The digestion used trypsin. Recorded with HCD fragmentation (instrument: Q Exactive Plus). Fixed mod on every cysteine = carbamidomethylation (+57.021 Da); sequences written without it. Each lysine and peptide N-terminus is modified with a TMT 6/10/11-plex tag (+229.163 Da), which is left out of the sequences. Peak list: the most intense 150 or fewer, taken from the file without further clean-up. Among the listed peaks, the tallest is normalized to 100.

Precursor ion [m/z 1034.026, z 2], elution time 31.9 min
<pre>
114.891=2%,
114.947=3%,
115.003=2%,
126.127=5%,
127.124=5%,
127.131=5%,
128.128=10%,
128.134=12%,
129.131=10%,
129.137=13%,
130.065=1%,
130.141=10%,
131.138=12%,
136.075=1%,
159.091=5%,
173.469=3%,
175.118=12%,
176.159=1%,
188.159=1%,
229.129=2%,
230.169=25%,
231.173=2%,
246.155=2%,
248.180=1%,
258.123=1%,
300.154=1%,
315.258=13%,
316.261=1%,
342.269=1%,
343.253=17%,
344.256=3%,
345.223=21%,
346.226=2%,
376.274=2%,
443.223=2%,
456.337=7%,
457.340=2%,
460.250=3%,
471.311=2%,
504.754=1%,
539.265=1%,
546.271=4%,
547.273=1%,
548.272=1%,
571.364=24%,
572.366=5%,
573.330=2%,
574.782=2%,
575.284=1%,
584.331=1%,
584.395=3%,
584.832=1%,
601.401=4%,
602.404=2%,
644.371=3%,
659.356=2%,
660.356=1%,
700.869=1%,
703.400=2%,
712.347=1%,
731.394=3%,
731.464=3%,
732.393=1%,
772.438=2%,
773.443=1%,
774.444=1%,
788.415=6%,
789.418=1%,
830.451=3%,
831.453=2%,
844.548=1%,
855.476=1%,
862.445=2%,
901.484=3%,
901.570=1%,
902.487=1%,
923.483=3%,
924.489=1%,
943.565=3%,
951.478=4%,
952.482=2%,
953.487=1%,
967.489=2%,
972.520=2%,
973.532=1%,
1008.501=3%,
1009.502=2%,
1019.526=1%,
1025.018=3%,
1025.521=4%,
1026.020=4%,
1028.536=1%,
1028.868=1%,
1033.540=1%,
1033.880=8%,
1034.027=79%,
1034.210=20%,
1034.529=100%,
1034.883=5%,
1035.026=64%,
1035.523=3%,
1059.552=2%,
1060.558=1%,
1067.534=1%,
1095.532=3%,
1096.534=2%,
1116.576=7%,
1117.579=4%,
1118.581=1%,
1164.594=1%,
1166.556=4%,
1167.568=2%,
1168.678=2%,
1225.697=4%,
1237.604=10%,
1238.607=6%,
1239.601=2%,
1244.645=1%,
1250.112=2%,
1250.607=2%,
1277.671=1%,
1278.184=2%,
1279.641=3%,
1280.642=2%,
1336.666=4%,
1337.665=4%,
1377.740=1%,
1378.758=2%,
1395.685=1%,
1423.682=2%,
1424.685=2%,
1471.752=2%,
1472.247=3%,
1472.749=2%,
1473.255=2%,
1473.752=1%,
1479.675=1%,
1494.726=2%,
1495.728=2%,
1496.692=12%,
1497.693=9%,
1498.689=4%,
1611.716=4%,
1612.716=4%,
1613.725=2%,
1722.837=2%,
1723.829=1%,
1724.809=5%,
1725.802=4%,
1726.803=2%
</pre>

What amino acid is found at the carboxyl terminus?
The residue is arginine (R).

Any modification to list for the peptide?
No.

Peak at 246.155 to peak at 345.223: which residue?
The spacing of 99.068 matches valine (V), whose residue mass is 99.068.

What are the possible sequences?
ILDCGYGSAAWAIDVAR
Reliability: high
Other possibilities: none

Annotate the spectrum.
| m/z | ion |
|---|---|
| 1034.53 | parent²⁺ M+1 |
| 1034.03 | parent²⁺ |
| 1035.03 | parent²⁺ M+2 |
| 230.17 | tag ion |
| 571.36 | b3 |
| 345.22 | y3 |
| 343.25 | b1 |
| 129.14 | tag reporter |
| 315.26 | a1 |
| 175.12 | y1 |
| 131.14 | tag reporter |
| 1496.69 | y14 |
| 128.13 | tag reporter |
| 129.13 | tag reporter |
| 128.13 | tag reporter |
| 130.14 | tag reporter |
| 1237.60 | b10 |
| 1497.69 | y14 M+1 |
| 456.34 | b2 |
| 1116.58 | y11 |
| 1238.61 | b10 M+1 |
| 788.42 | b5 |
| 1724.81 | y16 |
| 159.09 | imm(W) |
| 572.37 | b3 M+1 |
| 127.13 | tag reporter |
| 126.13 | tag reporter |
| 127.12 | tag reporter |
| 1611.72 | y15 |
| 951.48 | b6 |
| 1336.67 | y13 |
| 1117.58 | y11 M+1 |
| 1498.69 | y14 M+2 |
| 1025.52 | parent-H2O²⁺ M+1 |
| 1337.67 | y13 M+1 |
| 1026.02 | parent-H2O²⁺ M+2 |
| 1612.72 | y15 M+1 |
| 1725.80 | y16 M+1 |
| 460.25 | y4 |
| 830.45 | y7 |
| 731.39 | b4 |
| 923.48 | a6 |
| 1095.53 | b8 |
| 1008.50 | b7 |
| 1035.52 | parent²⁺ M+3 |
| 1025.02 | parent-H2O²⁺ |
| 344.26 | b1 M+1 |
| 644.37 | y6 |
| 901.48 | y8 |
| 1279.64 | y12 |
| 972.52 | y9 |
| 246.16 | y2 |
| 346.23 | y3 M+1 |
| 1726.80 | y16 M+2 |
| 952.48 | b6 M+1 |
| 1494.73 | b12 |
| 1280.64 | y12 M+1 |
| 231.17 | tag ion M+1 |
| 1424.69 | b11 M+1 |
| 1239.60 | b10 M+2 |
| 229.13 | y2-NH3 |
| 1059.55 | y10 |
| 703.40 | a4 |
| 831.45 | y7 M+1 |
| 457.34 | b2 M+1 |
| 1423.68 | b11 |
| 1613.73 | y15 M+2 |
| 1722.84 | b14 |
| 443.22 | y4-NH3 |
| 1096.53 | b8 M+1 |
| 1009.50 | b7 M+1 |
| 1495.73 | b12 M+1 |
| 573.33 | y5 |
| 924.49 | a6 M+1 |
| 1723.83 | b14 M+1 |
| 973.53 | y9 M+1 |
| 258.12 | int. AW |
| 789.42 | b5 M+1 |
| 902.49 | y8 M+1 |
| 300.15 | int. AID |
| 953.49 | b6 M+2 |
| 1067.53 | a8 |
| 1060.56 | y10 M+1 |
| 732.39 | b4 M+1 |
| 1479.68 | y14-NH3 |
| 1395.69 | a11 |
| 1118.58 | y11 M+2 |
| 136.08 | imm(Y) |
| 316.26 | a1 M+1 |

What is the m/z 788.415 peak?
Identity of m/z 788.415: b5 - the first 5 residues (ILDCG), charge 1+.

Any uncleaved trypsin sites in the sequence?
There are none.

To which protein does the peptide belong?
S-adenosyl-L-methionine-dependent methyltransferase (CTHT_0029470, G0S859, Chaetomium thermophilum), residues 74 to 90.